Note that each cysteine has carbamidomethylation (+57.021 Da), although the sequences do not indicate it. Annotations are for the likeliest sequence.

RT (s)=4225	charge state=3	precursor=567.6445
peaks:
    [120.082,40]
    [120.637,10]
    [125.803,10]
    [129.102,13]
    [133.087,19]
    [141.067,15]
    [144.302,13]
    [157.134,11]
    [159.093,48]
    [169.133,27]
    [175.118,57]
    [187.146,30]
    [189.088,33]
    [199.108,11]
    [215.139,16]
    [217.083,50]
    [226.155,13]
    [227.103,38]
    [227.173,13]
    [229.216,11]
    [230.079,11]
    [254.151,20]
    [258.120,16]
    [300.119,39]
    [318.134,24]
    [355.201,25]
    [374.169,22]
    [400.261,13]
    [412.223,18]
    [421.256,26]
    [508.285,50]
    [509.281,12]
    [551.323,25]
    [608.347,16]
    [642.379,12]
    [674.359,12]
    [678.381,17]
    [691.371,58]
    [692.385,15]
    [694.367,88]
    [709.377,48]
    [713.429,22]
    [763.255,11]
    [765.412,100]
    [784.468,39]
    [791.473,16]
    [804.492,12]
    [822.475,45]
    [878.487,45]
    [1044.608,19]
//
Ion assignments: y1 +R at 175.12, y3 +KP at 400.26, y6 +ALE at 713.43, y7 +A at 784.47, y9 +FL at 1044.61, b2 +SE at 217.08, b3 +T at 318.13, b3-H2O at 300.12, a2 at 189.09, internal-PEF at 374.17, F immonium at 120.08
Assignment: SETIPEFLAALEKPR
Conf.: 0.99
Precursor mass error: -1.7 ppm | Intensity explained: 26% | Backbone bonds with an ion: 7 of 14 | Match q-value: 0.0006

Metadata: Sample origin: Mycobacterium tuberculosis. Cells grown statically in Middlebrook 7H9 with OADC, bead-beating lysis, SDS/DTT, 1D SDS-PAGE, in-gel trypsin digestion (fractionated or total load), C18 cleanup; nano-LC C18 with Q Exactive HF, data-dependent top-25 HCD. Experimental condition: material: cells; medium: Middlebrook 7H9 with OADC; extract: whole-cell lysate, in-gel trypsin digest. Digested with trypsin.